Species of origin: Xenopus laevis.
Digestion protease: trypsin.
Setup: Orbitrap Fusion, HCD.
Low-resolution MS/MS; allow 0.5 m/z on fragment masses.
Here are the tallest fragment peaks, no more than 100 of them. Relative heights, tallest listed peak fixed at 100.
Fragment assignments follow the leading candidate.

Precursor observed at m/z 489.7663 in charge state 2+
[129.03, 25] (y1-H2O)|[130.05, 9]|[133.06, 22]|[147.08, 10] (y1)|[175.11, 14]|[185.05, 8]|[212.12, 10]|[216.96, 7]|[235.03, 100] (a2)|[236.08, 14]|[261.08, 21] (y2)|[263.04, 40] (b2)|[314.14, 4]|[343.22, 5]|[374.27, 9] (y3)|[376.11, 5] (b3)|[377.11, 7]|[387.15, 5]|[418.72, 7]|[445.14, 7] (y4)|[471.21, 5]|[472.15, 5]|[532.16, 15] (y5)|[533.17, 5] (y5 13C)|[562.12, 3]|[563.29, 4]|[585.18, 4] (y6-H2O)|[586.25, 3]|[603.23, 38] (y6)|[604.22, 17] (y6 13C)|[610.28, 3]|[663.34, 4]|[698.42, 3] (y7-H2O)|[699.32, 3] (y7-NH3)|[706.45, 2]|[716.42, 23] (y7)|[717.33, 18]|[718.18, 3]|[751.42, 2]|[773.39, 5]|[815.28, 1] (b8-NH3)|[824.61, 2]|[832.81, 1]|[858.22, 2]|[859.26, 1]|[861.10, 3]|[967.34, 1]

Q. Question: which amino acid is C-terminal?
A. K = lysine.

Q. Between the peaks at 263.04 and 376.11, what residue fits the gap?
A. The two peaks differ by 113.07; this matches leucine or isoleucine (L/I), residue mass 113.08.

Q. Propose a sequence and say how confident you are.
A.
1. DFLASALNK (almost certain, 99%)